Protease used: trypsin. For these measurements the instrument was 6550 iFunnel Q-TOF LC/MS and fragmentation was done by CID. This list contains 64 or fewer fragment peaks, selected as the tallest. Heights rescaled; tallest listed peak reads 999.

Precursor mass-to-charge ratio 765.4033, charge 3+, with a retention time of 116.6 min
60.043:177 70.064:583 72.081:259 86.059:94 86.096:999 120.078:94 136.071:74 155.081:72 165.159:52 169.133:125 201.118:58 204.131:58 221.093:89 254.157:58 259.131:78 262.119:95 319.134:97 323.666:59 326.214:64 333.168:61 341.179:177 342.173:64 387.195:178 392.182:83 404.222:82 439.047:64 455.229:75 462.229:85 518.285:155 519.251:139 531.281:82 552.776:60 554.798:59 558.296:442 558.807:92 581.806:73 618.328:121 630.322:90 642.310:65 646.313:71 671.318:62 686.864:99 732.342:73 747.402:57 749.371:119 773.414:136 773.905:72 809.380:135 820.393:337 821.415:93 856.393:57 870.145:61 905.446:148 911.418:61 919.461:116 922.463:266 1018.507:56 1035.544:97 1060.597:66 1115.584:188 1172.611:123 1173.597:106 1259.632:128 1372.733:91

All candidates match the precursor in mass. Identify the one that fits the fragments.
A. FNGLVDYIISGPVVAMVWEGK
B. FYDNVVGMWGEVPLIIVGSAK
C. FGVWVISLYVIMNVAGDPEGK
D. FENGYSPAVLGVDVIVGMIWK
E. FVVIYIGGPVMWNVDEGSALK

Final answer: A, FNGLVDYIISGPVVAMVWEGK. The b and y ion matches total 19 for A, 0 for B, 1 for C, 1 for D and 0 for E.

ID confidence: high, 99%
Peaks accounted for: y2 = 204.131 | y4 = 519.251 | y5 = 618.328 | y6 = 749.371 | y7 = 820.393 | y8 = 919.461 | y10 = 1115.584 | y10^2 = 558.296 | y11 = 1172.611 | y12 = 1259.632 | y12^2 = 630.322 | y13 = 1372.733 | y13^2 = 686.864 | b2 = 262.119 | b3 = 319.134 | b5 = 531.281 | b6 = 646.313 | b7 = 809.380 | b8 = 922.463 | b9 = 1035.544 | y6-NH3 = 732.342 | b8-NH3 = 905.446 | b9-NH3 = 1018.507 | internal-GP = 155.081 | internal-SGPV = 341.179 | internal-DYI = 392.182 | immonium S = 60.043 | immonium P = 70.064 | immonium V = 72.081 | immonium L/I = 86.096 | immonium F = 120.078